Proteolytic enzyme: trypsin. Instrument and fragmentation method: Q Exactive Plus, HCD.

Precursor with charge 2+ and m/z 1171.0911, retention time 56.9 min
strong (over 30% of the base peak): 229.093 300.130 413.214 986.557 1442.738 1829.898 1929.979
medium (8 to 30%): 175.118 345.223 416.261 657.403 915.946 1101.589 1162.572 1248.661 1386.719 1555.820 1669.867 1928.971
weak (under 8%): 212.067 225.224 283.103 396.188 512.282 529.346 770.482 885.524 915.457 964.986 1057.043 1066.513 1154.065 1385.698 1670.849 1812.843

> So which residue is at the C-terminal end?
That is arginine (R).

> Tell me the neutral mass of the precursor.
Neutral mass: 2340.168 Da; formula: (m/z − 1.00728) × 2.

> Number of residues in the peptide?
The peptide has 21 residues.

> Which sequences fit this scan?
NNAIVC[+57.0215]NIGHFDSEIQIAGLR
Match probability: 99%
Not ruled out: nothing close

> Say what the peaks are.
175.118 = y1 | 212.067 = b2-NH3 | 229.093 = b2 | 283.103 = b3-NH3 | 300.130 = b3 | 345.223 = y3 | 396.188 = b4-NH3 | 413.214 = b4 | 416.261 = y4 | 512.282 = b5 | 529.346 = y5 | 657.403 = y6 | 770.482 = y7 | 915.457 = y16^2 | 964.986 = y17^2 | 986.557 = y9 | 1057.043 = y19^2 | 1101.589 = y10 | 1162.572 = precursor-NH3^2 | 1248.661 = y11 | 1442.738 = y13 | 1555.820 = y14 | 1669.867 = y15 | 1812.843 = b16 | 1829.898 = y16 | 1928.971 = y17 | 1929.979 = y17+i

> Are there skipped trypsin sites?
No missed sites.

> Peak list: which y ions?
y1, y3, y4, y5, y6, y7, y9, y10, y11, y13, y14, y15, y16, y17 and y19.